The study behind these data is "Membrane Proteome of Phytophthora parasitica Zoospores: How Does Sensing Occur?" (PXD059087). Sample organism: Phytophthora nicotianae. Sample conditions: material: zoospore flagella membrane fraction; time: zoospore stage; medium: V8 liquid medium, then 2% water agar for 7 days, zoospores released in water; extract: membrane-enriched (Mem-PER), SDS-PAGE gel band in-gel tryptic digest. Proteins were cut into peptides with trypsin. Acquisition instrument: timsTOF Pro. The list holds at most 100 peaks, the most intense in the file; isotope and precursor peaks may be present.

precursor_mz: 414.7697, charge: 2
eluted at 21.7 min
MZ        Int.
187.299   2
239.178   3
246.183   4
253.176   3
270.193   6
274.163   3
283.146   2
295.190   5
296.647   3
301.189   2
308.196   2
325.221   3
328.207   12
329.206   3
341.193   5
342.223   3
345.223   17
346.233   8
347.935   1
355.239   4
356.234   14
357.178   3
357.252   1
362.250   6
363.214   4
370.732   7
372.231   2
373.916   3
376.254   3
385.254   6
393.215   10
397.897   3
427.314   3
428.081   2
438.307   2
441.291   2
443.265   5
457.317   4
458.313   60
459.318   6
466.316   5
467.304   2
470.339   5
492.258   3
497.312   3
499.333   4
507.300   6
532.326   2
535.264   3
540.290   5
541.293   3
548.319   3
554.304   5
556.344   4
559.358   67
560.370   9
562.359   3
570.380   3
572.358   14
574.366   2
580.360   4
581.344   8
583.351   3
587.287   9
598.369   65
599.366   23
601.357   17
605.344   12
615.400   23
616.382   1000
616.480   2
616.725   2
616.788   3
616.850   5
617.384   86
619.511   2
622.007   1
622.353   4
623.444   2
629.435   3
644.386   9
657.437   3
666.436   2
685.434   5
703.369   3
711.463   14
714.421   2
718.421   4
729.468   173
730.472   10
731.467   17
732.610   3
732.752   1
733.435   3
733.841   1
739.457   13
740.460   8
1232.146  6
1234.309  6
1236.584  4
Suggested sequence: VLGTILGR (favoured); alternatively VIGTLLGR (outside chance)
These differ only by I and L, which have the same mass.
Observed mass: 827.525 Da
Explained peaks (first sequence): y3 345.223; y4 458.313; y5 559.358; y6 616.382; y7 729.468; y4-NH3 441.291; y6-H2O 598.369; y7-H2O 711.463; y7-H2O++ 356.234; y4 isotope 459.318; y7 isotope 730.472